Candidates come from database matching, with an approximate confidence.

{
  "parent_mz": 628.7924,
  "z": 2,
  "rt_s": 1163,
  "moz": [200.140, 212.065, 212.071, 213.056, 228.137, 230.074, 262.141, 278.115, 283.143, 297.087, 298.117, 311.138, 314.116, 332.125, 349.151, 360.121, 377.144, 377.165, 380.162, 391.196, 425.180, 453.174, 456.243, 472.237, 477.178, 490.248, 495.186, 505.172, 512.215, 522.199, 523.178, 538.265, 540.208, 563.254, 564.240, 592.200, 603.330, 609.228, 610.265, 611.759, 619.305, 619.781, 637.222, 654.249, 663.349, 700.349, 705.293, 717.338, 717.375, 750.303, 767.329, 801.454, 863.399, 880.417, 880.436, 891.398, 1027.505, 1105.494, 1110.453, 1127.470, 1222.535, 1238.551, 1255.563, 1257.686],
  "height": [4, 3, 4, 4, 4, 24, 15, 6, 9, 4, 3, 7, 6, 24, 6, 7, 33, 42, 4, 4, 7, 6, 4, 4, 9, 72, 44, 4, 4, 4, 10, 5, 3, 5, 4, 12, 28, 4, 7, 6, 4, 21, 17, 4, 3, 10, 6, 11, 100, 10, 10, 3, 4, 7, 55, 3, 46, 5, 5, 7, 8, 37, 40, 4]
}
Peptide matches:
- DNFYNILDDK	0.99
Formula: C56H81N13O20
Calculated mass: 1255.5721 Da
Intensity explained: 65%
Cleavages seen: 7 of 9
Protein: Alpha-glucan phosphorylase (Amuc_0235, B2UMC9)
Position in protein: 502-511
Precursor neutral mass: 1255.570 Da
Residues whose order the peaks leave open: D1-N2, D9-K10
Assigned peaks: 717.375 = y6 | 490.248 = y4 | 880.436 = y7 | 1027.505 = y8 | 377.165 = y3 | 377.144 = b3 | 603.330 = y5 | 230.074 = b2 | 619.781 = prec-18^2+ | 637.222 = b5-17 | 262.141 = y2 | 523.178 = b4-17 | 700.349 = y6-17 | 750.303 = b6-17 | 767.329 = b6 | 283.143 = internal FY-28 | 311.138 = internal FY | 425.180 = internal NFY | 360.121 = b3-17 | 880.417 = b7 | 349.151 = a3 | 538.265 = internal FYNI | 391.196 = internal YNI | 456.243 = internal NILD | 472.237 = y4-18 | 512.215 = a4 | 522.199 = b4-18 | 654.249 = b5 | 540.208 = b4 | 212.065 = b2-18

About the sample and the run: Taxon: Akkermansia muciniphila ATCC BAA-835. Experimental condition: strain: ATCC BAA-835; treatment: monoculture; medium: BHI base medium; material: cell pellet; time: 24 h. The proteins underwent trypsin digestion. The instrument was timsTOF Pro.